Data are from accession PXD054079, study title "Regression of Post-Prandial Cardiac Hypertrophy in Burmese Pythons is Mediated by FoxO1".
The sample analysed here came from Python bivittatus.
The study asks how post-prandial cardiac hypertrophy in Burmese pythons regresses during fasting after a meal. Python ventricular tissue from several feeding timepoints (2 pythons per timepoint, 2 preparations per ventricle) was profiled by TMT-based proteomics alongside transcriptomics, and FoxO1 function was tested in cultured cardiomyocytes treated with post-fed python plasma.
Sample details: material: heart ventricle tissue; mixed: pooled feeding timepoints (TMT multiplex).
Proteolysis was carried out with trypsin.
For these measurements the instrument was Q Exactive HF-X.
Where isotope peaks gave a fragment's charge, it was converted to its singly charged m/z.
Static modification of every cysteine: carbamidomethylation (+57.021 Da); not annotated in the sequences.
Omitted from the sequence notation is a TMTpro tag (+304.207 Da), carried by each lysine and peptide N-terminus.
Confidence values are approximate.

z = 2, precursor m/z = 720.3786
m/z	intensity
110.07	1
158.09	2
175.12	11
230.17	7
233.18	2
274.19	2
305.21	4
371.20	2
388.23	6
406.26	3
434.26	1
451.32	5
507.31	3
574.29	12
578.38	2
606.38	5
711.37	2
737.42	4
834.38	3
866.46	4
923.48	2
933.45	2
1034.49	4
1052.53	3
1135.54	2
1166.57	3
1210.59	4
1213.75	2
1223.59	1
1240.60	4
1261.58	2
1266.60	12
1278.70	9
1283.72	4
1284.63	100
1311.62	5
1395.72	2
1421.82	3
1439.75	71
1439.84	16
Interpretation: TTVMEGENVR
ID confidence: confident, 99%
Formula: C53[13C]7H103N15[15N]2O21S; Calculated mass: 1438.7411 Da; Mass error: +1.1 ppm; Explained intensity: 45%; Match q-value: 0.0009; From protein: Platelet endothelial cell adhesion molecule (PECAM1, A0A9F2QZG0); Position in protein: 130-139; Organism: Python bivittatus
Fragment annotation:
158.09	y(1)-NH3
175.12	y(1)
274.19	y(2)
305.21	cleaved tag
371.20	y(3)-NH3
388.23	y(3)
406.26	b(1)
507.31	b(2)
574.29	y(5)
578.38	a(3)
606.38	b(3)
711.37	parent-H2O^2
737.42	b(4)
834.38	y(7)
866.46	b(5)
923.48	b(6)
933.45	y(8)
1034.49	y(9)
1052.53	b(7)
1166.57	b(8)
1439.75	parent